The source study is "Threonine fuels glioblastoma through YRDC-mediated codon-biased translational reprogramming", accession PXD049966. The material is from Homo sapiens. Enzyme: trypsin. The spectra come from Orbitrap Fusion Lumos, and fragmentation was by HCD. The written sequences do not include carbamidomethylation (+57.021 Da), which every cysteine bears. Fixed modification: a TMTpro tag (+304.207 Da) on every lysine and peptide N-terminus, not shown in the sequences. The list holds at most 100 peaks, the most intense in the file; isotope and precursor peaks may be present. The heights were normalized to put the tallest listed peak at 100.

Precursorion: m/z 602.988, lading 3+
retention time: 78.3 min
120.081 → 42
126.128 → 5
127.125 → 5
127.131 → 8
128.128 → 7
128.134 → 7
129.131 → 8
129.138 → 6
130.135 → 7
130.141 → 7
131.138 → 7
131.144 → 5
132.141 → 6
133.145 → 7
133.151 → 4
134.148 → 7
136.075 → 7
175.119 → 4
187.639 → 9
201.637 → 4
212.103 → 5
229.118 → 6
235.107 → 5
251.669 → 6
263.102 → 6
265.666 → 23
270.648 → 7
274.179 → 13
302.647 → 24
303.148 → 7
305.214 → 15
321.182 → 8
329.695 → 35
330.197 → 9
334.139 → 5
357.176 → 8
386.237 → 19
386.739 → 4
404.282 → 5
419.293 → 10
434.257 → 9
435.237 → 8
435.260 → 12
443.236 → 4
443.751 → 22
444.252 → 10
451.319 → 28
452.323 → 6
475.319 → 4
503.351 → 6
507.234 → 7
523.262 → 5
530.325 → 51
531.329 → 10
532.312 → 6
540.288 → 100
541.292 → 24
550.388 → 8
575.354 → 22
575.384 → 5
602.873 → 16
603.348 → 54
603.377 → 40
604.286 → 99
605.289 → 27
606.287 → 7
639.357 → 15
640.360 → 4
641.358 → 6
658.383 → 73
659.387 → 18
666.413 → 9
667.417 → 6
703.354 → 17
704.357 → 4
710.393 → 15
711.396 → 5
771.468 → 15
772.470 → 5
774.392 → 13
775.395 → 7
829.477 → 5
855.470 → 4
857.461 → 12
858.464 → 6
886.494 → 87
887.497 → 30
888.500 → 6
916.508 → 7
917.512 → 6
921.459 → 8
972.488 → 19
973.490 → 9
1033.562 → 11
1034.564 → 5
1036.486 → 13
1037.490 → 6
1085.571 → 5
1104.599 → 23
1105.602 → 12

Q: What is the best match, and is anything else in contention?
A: PQQIDFAVPANM[+15.9949]R
How sure: near certain

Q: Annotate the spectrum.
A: 120.081 = imm(F); 126.128 = reporter; 127.125 = reporter; 127.131 = reporter; 128.128 = reporter; 128.134 = reporter; 129.131 = reporter; 129.138 = reporter; 130.135 = reporter; 130.141 = reporter; 131.138 = reporter; 131.144 = reporter; 132.141 = reporter; 133.145 = reporter; 133.151 = reporter; 134.148 = reporter; 175.119 = y1; 270.648 = y5-CH4SO(2+); 302.647 = y5(2+); 303.148 = y5(2+) isotope; 305.214 = intact tag; 334.139 = int. DFA; 357.176 = int. QID; 443.236 = y4-CH4SO; 507.234 = y4; 530.325 = b2; 531.329 = b2 isotope; 540.288 = y5-CH4SO; 541.292 = y5-CH4SO isotope; 639.357 = y6-CH4SO; 640.360 = y6-CH4SO isotope; 641.358 = b3-NH3; 658.383 = b3; 659.387 = b3 isotope; 703.354 = y6; 704.357 = y6 isotope; 710.393 = y7-CH4SO; 711.396 = y7-CH4SO isotope; 771.468 = b4; 772.470 = b4 isotope; 774.392 = y7; 775.395 = y7 isotope; 857.461 = y8-CH4SO; 858.464 = y8-CH4SO isotope; 886.494 = b5; 887.497 = b5 isotope; 888.500 = b5 2nd isotope; 921.459 = y8; 972.488 = y9-CH4SO; 973.490 = y9-CH4SO isotope; 1033.562 = b6; 1034.564 = b6 isotope; 1036.486 = y9; 1037.490 = y9 isotope; 1085.571 = y10-CH4SO; 1104.599 = b7; 1105.602 = b7 isotope

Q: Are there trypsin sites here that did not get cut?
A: Count: 0.

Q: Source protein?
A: Persulfide dioxygenase ETHE1, mitochondrial (ETHE1, O95571), residues 234 to 246.

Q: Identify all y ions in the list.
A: y1, y4, y5, y6, y7, y8 and y9.